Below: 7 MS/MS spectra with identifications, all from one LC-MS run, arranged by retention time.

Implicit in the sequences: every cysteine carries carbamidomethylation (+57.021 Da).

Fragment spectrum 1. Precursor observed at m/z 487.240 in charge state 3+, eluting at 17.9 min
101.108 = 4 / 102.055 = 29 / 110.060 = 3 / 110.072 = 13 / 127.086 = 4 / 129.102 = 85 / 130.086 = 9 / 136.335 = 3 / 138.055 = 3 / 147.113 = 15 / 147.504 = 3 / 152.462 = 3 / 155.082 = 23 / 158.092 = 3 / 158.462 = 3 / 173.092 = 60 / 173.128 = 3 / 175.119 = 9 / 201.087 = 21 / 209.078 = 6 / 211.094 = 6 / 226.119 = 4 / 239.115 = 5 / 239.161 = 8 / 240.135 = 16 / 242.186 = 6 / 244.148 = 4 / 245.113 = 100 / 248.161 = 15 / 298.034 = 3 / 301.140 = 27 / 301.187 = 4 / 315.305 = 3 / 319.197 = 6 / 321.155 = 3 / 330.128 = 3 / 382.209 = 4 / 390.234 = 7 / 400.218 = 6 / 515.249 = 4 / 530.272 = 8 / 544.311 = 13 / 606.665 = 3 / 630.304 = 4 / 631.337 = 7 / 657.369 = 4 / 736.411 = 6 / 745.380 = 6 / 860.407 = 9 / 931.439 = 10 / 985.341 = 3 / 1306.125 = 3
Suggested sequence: AEAEKADNSGPAATK
Confidence in the match: near certain, 99%
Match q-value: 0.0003
Species: Arabidopsis thaliana
Neutral mass: 1458.698 Da
Order not fixed by the main ion series: A1-E2, A3-E4
Ions assigned: 101.11: imm K, 102.06: imm E, 129.10: y1-H2O, 130.09: y1-NH3, 147.11: y1, 173.09: a2, 201.09: b2, 226.12: internal GPA, 240.14: internal PAA, 244.15: y5++, 248.16: y2, 301.19: y3-H2O, 319.20: y3, 330.13: internal EAE, 390.23: y4, 400.22: internal AEKA, 530.27: y11++, 544.31: y6, 630.30: y13++, 631.34: y7, 745.38: y8, 860.41: y9, 931.44: y10

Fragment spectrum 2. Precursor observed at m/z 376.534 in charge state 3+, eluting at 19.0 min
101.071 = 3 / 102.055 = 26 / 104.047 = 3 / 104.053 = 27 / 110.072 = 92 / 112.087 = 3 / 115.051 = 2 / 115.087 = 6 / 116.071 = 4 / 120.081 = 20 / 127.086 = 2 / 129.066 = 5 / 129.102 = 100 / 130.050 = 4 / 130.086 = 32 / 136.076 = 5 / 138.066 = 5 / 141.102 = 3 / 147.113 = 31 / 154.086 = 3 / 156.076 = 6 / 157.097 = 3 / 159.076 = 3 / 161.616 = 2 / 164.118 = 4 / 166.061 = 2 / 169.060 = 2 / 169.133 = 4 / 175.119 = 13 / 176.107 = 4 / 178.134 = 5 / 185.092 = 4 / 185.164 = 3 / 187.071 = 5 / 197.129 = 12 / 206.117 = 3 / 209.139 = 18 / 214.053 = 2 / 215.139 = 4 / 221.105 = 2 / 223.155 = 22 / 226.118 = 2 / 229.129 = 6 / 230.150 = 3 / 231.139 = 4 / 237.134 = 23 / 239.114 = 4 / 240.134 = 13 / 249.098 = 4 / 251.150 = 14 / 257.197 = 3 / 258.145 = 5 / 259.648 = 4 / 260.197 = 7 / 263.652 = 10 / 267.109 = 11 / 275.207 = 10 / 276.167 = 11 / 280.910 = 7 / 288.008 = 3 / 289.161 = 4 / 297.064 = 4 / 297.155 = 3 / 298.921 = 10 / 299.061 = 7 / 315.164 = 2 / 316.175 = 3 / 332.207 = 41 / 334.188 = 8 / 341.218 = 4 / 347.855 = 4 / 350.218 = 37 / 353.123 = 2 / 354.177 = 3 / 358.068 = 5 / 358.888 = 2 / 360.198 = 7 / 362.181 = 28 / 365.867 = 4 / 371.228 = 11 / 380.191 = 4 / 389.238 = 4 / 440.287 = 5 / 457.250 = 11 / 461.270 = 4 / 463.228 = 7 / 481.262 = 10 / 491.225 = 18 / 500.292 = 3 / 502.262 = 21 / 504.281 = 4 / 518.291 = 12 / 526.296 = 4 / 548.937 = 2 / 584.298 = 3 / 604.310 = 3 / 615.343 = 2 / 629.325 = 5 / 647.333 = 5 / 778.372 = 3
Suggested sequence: HVIMEGGEKK
Confidence in the match: near certain, 99%
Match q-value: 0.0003
Neutral mass: 1126.580 Da
Order not fixed by the main ion series: H1-V2, G7-E8
Ions assigned: 102.06: imm E, 104.05: imm M, 110.07: imm H, 129.10: y1-H2O, 130.09: y1-NH3, 147.11: y1, 209.14: a2, 231.14: y4++, 237.13: b2, 257.20: y2-H2O, 259.65: y5++, 275.21: y2, 315.16: y6-H2O++, 332.21: b3-H2O, 350.22: b3, 461.27: y4, 481.26: b4, 518.29: y5, 629.33: y6-H2O, 647.33: y6, 778.37: y7

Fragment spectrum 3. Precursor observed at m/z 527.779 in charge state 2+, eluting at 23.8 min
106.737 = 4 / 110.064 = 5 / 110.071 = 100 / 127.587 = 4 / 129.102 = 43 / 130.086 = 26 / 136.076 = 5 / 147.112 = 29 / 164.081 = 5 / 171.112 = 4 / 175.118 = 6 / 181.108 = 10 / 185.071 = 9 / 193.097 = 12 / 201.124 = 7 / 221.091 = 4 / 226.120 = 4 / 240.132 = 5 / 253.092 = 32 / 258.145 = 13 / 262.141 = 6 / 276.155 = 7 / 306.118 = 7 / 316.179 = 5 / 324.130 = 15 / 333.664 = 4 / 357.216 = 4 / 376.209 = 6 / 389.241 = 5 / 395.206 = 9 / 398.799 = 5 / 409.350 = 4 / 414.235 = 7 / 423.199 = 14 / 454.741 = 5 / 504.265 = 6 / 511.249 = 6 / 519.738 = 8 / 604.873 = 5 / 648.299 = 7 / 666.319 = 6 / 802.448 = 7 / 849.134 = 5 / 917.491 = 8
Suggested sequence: HDAVKDIEK
Confidence in the match: near certain, 99%
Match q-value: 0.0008
Neutral mass: 1053.543 Da
Order not fixed by the main ion series: none
Ions assigned: 110.07: imm H, 129.10: y1-H2O, 130.09: y1-NH3, 147.11: y1, 171.11: internal AV, 253.09: b2, 258.15: y2-H2O, 276.16: y2, 306.12: b3-H2O, 324.13: b3, 333.66: b6++, 357.22: y6-H2O++, 389.24: y3, 395.21: a4, 414.24: internal DAVK, 423.20: b4, 504.27: y4, 666.32: b6, 917.49: y8

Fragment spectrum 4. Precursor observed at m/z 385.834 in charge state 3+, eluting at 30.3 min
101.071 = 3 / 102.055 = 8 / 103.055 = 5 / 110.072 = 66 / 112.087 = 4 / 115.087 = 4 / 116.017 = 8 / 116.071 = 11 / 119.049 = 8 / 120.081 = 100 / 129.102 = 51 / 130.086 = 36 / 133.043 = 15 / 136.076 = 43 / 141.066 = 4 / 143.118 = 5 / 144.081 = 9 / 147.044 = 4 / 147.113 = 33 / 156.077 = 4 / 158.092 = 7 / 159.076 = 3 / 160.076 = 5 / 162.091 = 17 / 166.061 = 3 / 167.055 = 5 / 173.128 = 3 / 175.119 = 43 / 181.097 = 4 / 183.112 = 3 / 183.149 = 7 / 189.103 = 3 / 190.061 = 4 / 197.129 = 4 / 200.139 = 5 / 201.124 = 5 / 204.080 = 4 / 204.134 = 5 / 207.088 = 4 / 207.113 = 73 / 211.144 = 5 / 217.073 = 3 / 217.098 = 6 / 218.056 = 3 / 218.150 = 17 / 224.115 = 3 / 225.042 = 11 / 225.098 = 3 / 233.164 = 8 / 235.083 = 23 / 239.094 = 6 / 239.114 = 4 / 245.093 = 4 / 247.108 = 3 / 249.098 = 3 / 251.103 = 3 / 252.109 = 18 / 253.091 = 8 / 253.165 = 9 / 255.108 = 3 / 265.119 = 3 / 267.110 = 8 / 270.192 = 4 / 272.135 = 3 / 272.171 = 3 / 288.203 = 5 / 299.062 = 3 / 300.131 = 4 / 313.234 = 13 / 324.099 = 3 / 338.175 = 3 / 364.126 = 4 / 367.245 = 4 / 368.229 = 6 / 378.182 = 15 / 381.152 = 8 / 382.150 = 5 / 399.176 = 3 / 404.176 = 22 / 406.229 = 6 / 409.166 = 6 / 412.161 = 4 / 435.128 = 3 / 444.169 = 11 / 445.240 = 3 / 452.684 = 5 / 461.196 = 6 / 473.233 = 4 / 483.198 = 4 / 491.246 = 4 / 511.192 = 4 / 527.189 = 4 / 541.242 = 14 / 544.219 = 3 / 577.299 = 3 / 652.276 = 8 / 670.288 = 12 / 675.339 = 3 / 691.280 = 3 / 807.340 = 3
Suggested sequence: SFNHEYCAK
Confidence in the match: near certain, 99%
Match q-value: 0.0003
Neutral mass: 1154.480 Da
Order not fixed by the main ion series: S1-F2
Ions assigned: 102.06: imm E, 110.07: imm H, 120.08: imm F, 129.10: y1-H2O, 130.09: y1-NH3, 133.04: imm C(cam), 136.08: imm Y, 147.11: y1, 200.14: y2-H2O, 201.12: y2-NH3, 207.11: a2, 217.10: b2-H2O, 218.15: y2, 224.12: internal NH-CO, 239.11: internal HE-CO, 249.10: internal HE-H2O, 252.11: internal NH, 267.11: internal HE, 324.10: internal YC, 378.18: y3, 381.15: b6-NH3++, 399.18: internal FNH, 404.18: y6++, 452.68: y7-NH3++, 461.20: y7++, 541.24: y4, 652.28: y5-H2O, 670.29: y5, 807.34: y6

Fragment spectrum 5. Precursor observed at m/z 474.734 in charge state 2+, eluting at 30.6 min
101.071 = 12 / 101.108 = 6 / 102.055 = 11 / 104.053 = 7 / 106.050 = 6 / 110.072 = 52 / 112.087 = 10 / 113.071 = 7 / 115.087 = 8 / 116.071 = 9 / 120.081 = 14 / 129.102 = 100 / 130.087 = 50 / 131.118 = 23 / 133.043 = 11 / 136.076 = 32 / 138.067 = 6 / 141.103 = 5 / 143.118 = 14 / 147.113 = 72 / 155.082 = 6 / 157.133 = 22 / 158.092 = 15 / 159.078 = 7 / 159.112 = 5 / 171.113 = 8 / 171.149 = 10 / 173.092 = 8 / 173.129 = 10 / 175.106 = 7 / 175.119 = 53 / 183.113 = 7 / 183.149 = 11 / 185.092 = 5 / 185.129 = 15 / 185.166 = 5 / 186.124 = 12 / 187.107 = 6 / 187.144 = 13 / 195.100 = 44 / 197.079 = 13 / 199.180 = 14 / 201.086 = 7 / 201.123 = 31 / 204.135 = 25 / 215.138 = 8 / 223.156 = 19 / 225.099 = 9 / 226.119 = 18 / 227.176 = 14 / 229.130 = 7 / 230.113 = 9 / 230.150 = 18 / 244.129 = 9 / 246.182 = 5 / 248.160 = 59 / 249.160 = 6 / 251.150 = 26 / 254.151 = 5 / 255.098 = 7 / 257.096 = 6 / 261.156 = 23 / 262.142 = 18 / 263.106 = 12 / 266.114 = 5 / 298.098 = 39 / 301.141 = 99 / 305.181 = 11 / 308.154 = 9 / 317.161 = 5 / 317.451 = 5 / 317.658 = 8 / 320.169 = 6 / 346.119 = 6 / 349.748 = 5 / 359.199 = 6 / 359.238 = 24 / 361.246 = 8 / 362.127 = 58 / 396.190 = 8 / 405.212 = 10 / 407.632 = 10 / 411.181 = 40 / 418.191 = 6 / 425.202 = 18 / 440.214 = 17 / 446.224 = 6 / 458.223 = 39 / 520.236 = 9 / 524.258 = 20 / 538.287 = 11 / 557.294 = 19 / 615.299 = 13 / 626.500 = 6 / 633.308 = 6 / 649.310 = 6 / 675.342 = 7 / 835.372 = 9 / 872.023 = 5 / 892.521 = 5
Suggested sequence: ICHIYDK
Confidence in the match: near certain, 99%
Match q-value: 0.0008
Neutral mass: 947.453 Da
Order not fixed by the main ion series: none
Ions assigned: 101.11: imm K, 110.07: imm H, 129.10: y1-H2O, 130.09: y1-NH3, 133.04: imm C(cam), 136.08: imm Y, 147.11: y1, 244.13: y2-H2O, 262.14: y2, 411.18: b3, 418.19: y6++, 425.20: y3, 524.26: b4, 538.29: y4, 675.34: y5, 835.37: y6

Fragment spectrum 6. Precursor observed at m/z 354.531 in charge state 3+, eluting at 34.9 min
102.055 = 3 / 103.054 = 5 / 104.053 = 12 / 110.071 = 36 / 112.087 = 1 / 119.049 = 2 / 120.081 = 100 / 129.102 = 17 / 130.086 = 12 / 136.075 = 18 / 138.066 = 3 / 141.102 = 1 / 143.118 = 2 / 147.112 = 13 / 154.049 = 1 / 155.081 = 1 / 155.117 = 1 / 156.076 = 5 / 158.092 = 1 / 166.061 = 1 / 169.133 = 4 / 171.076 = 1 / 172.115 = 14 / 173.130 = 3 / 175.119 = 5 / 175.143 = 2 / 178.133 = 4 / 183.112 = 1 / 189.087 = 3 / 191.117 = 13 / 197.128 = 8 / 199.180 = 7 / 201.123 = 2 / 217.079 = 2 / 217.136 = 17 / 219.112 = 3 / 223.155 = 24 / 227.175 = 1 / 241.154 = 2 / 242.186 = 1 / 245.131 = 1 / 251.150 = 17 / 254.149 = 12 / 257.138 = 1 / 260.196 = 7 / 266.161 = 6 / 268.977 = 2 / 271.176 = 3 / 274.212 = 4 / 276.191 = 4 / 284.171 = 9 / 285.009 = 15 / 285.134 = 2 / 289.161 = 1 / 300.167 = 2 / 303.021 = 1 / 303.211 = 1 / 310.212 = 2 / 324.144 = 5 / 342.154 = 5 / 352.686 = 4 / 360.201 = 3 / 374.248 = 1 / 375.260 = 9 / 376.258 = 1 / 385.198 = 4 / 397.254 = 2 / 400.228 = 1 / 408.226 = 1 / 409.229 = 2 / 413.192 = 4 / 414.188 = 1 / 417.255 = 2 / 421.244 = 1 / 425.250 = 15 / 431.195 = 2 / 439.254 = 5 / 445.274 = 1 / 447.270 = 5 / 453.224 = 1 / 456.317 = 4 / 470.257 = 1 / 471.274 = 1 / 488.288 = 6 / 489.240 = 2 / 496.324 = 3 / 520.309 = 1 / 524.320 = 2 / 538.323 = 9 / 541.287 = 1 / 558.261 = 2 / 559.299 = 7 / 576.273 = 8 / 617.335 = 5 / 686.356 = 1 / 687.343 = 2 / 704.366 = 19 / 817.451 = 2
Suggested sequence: MIISEANRK
Confidence in the match: near certain, 99%
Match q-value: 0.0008
Neutral mass: 1060.571 Da
Order not fixed by the main ion series: M1-I2
Ions assigned: 102.06: imm E, 104.05: imm M, 112.09: imm R-NH3, 129.10: y1-H2O, 130.09: y1-NH3, 147.11: y1, 217.14: a2, 245.13: b2, 300.17: y5-H2O++, 303.21: y2, 352.69: y6++, 400.23: y3-NH3, 409.23: y7++, 417.26: y3, 488.29: y4, 617.34: y5, 686.36: y6-H2O, 687.34: y6-NH3, 704.37: y6, 817.45: y7

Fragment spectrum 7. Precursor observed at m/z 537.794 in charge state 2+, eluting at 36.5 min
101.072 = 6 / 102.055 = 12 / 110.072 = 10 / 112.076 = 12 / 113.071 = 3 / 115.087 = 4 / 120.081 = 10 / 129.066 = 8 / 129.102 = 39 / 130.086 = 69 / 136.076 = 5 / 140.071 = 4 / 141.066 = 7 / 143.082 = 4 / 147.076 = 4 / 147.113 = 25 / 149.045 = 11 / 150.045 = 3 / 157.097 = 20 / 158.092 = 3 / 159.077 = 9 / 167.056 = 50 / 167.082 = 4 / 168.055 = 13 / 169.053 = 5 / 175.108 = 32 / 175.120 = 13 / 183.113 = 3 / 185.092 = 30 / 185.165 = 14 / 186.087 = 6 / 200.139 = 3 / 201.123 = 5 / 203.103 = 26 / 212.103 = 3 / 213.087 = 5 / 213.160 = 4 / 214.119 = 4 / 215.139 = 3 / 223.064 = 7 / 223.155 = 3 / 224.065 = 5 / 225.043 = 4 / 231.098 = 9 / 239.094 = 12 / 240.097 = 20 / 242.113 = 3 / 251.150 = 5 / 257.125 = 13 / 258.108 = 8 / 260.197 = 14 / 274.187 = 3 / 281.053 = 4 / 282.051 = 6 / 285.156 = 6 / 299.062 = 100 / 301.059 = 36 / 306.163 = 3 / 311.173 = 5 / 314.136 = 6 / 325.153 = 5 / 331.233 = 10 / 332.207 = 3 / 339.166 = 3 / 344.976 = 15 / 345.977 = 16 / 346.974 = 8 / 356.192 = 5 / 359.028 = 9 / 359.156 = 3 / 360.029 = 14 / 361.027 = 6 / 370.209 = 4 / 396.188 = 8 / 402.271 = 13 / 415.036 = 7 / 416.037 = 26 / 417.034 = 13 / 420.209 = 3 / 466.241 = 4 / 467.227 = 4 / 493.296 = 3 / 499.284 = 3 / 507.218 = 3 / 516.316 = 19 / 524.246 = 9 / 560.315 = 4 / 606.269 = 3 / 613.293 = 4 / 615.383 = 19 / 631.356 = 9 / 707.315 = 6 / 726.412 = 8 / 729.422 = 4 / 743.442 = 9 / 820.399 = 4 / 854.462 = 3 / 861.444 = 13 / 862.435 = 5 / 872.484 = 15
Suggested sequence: TTEQVNAALK
Confidence in the match: near certain, 99%
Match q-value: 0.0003
Neutral mass: 1073.573 Da
Order not fixed by the main ion series: none
Ions assigned: 101.07: imm Q, 102.06: imm E, 129.10: y1-H2O, 130.09: y1-NH3, 147.11: y1, 175.11: a2, 185.09: b2-H2O, 203.10: b2, 257.13: internal NAA, 260.20: y2, 285.16: internal VNA, 314.14: b3-H2O, 331.23: y3, 356.19: internal VNAA, 359.16: internal TEQ, 370.21: internal NAAL, 402.27: y4, 499.28: y5-NH3, 516.32: y5, 615.38: y6, 726.41: y7-NH3, 743.44: y7, 872.48: y8

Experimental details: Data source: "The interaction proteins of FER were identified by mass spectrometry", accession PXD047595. Sample origin: Arabidopsis thaliana. Immunoprecipitation-mass spectrometry was used to identify proteins interacting with the receptor-like kinase FERONIA in Arabidopsis, using FER-GFP transgenic plants. A control pull-down was compared with FER-GFP pull-downs at 0 h and 6 h. Bead-bound IP proteins denatured in GdmCl, filter-aided (10 kDa) trypsin digestion, C18 StageTip desalting; nano-LC C18 90 min gradient on Q Exactive Plus, top-20 DDA HCD. Experimental condition: genotype: FER-GFP transgenic; treatment: FER-GFP pull-down. The enzyme used for digestion was trypsin. Recorded with HCD fragmentation (instrument: Q Exactive Plus).